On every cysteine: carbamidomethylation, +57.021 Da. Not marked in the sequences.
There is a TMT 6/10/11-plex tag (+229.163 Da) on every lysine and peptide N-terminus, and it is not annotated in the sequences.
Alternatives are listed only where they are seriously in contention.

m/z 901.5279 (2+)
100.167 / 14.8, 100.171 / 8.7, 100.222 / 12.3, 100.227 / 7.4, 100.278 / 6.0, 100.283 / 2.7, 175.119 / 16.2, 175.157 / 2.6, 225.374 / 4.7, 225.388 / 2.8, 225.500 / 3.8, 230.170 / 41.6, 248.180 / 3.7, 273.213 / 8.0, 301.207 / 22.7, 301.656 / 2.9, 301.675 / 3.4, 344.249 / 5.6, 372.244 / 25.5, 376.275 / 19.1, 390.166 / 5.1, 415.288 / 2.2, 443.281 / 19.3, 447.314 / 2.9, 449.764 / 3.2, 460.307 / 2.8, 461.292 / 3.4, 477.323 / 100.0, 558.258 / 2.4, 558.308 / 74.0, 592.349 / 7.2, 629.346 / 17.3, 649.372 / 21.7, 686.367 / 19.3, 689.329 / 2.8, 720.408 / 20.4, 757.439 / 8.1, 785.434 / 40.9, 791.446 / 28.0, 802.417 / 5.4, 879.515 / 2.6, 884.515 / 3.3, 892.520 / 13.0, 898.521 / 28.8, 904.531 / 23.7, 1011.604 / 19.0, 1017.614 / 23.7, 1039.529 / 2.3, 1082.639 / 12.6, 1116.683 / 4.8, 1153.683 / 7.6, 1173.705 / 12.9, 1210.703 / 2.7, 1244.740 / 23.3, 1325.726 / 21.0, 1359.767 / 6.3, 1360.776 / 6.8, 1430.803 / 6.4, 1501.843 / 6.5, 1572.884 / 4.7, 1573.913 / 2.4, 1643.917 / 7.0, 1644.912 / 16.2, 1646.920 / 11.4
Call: AAADAGVIIAAGDTK
Confidence: 99%
Modified residues: only the fixed ones
Chemical formula: C73[13C]8H138N18[15N]2O25
Backbone bonds with an ion: 14 of 14
Protein match: Hydrogenase expression/formation protein HypE (hypE, A0ABX6NI24)
Protein's organism: Oceanidesulfovibrio marinus
Precursor neutral mass: 1801.041 Da
Order taken from the database: none
Fragment ions:
whole tag: 230.170
a1: 273.213
b1: 301.207
a2: 344.249
b2: 372.244
y1: 376.275
a3: 415.288
b3: 443.281
y2: 477.323
b4: 558.308
y3: 592.349
b5: 629.346
y4: 649.372
b6: 686.367
y5: 720.408
a7: 757.439
b7: 785.434
y6: 791.446
precursor-H2O 2+: 892.520
b8: 898.521
y7: 904.531
b9: 1011.604
y8: 1017.614
b10: 1082.639
y9: 1116.683
b11: 1153.683
y10: 1173.705
b12: 1210.703
y11: 1244.740
b13: 1325.726
y12: 1359.767
y12 M+1: 1360.776
y13: 1430.803
y14: 1501.843

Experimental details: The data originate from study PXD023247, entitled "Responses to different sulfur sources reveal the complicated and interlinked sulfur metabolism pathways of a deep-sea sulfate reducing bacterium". This sample is of Oceanidesulfovibrio marinus origin. Sample details: run type: fraction series; strain: CS1; material: cells. Digestion: trypsin. These are HCD spectra acquired on Q Exactive Plus.